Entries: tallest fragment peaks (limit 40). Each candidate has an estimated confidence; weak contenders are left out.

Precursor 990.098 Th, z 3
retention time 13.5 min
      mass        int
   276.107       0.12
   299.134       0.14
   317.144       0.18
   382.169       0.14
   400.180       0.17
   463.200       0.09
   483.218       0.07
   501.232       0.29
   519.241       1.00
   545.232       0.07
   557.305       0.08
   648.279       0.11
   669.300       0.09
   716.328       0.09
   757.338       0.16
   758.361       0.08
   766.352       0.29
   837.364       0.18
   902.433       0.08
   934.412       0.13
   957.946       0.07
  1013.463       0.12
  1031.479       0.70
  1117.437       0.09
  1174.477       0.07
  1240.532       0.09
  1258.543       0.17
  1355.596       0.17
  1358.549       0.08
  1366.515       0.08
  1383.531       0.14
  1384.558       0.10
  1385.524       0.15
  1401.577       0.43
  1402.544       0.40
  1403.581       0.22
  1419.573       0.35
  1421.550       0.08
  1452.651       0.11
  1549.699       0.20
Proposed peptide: GGSQNTSGGGENAGGSTPPPPPASGGGSEPSGGTT (0.90)
Share of listed intensity explained: 56% | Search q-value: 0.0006 | Source protein: Ribonuclease, Rne/Rng family (MXAN_5640, Q1D0P4) | Measured neutral mass: 2967.272 Da | Stretches of unproven order: G1-T6, S7-A13, G15-T17, P21-S28, P30-T35
Fragment assignments:
299.134 → PSGG internal
317.144 → y4-H2O
400.180 → PSGGT internal
501.232 → y6-H2O
519.241 → y6
545.232 → b6
557.305 → PPPPPA internal
648.279 → y7
1117.437 → b13
1174.477 → b14
1240.532 → y15-H2O
1258.543 → y15
1355.596 → y16
1401.577 → b17-H2O
1402.544 → b17-NH3
1419.573 → b17
1452.651 → y17
1549.699 → y18

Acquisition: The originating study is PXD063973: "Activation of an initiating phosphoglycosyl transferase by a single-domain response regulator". The biological material was derived from Myxococcus xanthus DK 1622. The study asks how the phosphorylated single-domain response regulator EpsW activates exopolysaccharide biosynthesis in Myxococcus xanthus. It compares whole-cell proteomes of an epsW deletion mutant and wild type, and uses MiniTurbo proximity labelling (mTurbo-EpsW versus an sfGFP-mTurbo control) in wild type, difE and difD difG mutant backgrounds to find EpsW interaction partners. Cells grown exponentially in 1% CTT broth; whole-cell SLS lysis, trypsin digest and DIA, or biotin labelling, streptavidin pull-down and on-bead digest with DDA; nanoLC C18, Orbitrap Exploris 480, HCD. The sample: strain: DK1622 background; material: cells. Digest: trypsin. MS2 spectra: HCD, acquired on Orbitrap Exploris 480.